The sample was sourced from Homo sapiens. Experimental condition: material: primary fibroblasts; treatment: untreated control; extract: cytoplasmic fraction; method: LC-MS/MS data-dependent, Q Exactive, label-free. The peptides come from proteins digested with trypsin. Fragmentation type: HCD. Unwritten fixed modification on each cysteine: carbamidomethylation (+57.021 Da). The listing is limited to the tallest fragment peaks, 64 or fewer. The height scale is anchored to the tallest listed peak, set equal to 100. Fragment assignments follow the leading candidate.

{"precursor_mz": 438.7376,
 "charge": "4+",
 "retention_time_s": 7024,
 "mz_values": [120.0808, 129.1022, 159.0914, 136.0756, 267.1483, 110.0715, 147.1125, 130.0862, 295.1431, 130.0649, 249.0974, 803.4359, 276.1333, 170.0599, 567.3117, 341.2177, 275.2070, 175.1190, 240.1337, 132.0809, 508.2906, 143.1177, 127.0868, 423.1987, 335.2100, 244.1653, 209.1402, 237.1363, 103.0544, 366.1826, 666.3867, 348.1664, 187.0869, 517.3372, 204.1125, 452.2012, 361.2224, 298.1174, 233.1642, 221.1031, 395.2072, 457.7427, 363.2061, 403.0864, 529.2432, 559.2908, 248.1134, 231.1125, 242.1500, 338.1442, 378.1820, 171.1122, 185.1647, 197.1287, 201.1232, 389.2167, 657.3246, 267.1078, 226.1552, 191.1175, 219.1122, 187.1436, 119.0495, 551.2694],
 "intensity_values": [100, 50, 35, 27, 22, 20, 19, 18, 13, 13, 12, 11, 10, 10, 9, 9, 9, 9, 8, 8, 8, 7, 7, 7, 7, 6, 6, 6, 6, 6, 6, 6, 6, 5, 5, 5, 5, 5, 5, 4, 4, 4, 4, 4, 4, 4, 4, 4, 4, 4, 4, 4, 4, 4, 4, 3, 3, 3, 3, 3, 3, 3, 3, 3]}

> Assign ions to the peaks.
F immonium (120.08), y1-H2O+ (129.10), W immonium (159.09), Y immonium (136.08), a2+ (267.15), H immonium (110.07), y1+ (147.11), y1-NH3+ (130.09), b2+ (295.14), y6+ (803.44), int(FAG) (276.13), y4+ (567.31), int(AGIV) (341.22), y2+ (275.21), int(GI-CO) (143.12), b4+ (423.20), b3+ (366.18), y5+ (666.39), b3-H2O+ (348.17), int(WQH) (452.20), a4+ (395.21), y7-NH3++ (457.74), y8++ (559.29), int(AGI) (242.15), int(GI) (171.11), int(FAGI) (389.22), int(FA-CO) (191.12), int(FA) (219.11), int(VWQH) (551.27)

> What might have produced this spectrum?
FFAGIVWQHVYEKK 0.99

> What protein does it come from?
RAC-alpha serine/threonine-protein kinase (AKT1, P31749), residues 407 to 420.

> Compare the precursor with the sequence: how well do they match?
A theoretical m/z of 438.7372 puts the error at +1.0 ppm.

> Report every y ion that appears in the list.
y1, y2, y4, y5, y6 and y8.